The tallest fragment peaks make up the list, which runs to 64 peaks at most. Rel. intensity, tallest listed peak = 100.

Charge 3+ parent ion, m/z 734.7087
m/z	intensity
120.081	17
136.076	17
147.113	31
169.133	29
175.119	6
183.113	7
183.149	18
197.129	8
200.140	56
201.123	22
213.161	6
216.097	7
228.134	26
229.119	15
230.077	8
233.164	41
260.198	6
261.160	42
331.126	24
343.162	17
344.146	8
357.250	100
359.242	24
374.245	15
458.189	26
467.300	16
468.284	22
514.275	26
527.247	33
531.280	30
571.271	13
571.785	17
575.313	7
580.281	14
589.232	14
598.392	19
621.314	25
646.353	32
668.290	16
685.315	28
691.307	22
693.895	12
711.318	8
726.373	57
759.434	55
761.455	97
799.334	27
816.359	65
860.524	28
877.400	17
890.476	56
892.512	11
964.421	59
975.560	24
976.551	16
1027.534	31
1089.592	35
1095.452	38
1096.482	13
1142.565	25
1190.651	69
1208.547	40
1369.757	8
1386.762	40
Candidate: NLDDLNMPVTNDVYLQPIK (99%)
Molecular formula: C97H156N24O32S; Calculated monoisotopic mass: 2201.1038 Da; Precursor error: +0.2 ppm; Explained intensity: 54%; Bonds covered: 15 of 18; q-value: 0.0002; Source protein: Uncharacterized protein LOC113505954 (LOC113505954, A0A7E5WWU7); Position in protein: 310-328; Organism: Trichoplusia ni; Measured neutral mass: 2201.104 Da
Ion assignments: y3 (357.250), y6 (761.455), y10 (1190.651), b7 (816.359), a2 (200.140), y12 (1386.762), y9 (1089.592), internal PVTND (527.247), y1 (147.113), internal PV-CO (169.133), y7 (860.524), b6 (685.315), b7-NH3 (799.334), b4 (458.189), b2 (228.134), internal TND (331.126), y8 (975.560), y4-NH3 (468.284), internal VT (201.123), y5 (598.392), immonium Y (136.076), b3 (343.162), y4-H2O (467.300), b6-NH3 (668.290), internal LD (229.119), b5 (571.271), internal ND (230.077), internal LDD (344.146), internal PV (197.129), internal TN (216.097), internal VT-H2O (183.113), y2 (260.198)

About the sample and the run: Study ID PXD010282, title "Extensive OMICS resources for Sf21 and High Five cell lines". Species in the dataset: Spodoptera frugiperda and Trichoplusia ni. Sample conditions: strain: High Five; material: cells; extract: tryptic peptides, high pH reversed-phase prefractionated; method: MaxQuant Andromeda peak list, HCD FTMS. Digestion: trypsin. Processing: isotope clusters collapsed and converted to charge 1; other peaks left as measured.